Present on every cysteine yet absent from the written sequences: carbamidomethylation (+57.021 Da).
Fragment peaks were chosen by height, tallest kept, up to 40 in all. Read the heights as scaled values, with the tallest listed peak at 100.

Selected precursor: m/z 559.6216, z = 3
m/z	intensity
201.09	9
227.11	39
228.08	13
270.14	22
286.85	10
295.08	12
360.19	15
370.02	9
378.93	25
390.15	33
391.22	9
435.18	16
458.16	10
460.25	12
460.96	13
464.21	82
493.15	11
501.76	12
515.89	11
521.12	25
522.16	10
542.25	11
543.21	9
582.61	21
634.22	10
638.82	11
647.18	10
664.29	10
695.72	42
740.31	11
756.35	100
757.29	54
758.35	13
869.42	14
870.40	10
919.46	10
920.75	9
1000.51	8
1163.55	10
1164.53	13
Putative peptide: SSLPEYMIPSHFIR
Assignment confidence: 0.99
Modified residues: none
Molecular formula: C77H117N19O21S
Precursor error: +2.2 ppm
Fragment matches:
270.14,y2-H2O or b3-H2O
286.85,y4^2
378.93,y6^2
435.18,y3
464.21,y11^3
501.76,y12^3
582.61,y9^2
647.18,y10^2
695.72,y11^2 or b12^2
756.35,y6
757.29,y6 iso1
869.42,y7
870.40,y7 iso1
1000.51,y8
1163.55,y9

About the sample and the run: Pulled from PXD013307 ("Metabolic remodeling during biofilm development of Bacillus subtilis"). The specimen is from Bacillus subtilis subsp. subtilis NCIB 3610 = ATCC 6051 = DSM 10. Protease: trypsin. Acquired with HCD fragmentation. MS2 resolution: low (0.5 m/z tolerance).